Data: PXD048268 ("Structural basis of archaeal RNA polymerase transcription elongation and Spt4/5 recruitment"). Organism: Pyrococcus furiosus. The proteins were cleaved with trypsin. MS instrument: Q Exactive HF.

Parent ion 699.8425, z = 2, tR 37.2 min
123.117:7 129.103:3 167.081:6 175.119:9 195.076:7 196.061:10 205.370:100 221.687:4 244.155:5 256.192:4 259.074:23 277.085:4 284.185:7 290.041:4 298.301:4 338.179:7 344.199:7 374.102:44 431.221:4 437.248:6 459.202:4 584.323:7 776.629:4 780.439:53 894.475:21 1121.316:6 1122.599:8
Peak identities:
- y1+ +R, 175.119
- y2+ +Y, 338.179
- y3+ +V, 437.248
- y4+ +F, 584.323
- y6+ +PV, 780.439
- y7+ +N, 894.475
- y9+ +DL, 1122.599
- b2+ +EM(+15.99), 277.085
- b2-H2O+, 259.074
- b3-H2O+, 374.102
- internal-PVF, 344.199
Candidates:
- EM(+15.99)DLNPVFVYR, probability 99%
Theoretical neutral mass: 1397.6649 Da
Bond coverage: 7 of 10
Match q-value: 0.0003
Taxon: Pyrococcus furiosus
Observed mass: 1397.670 Da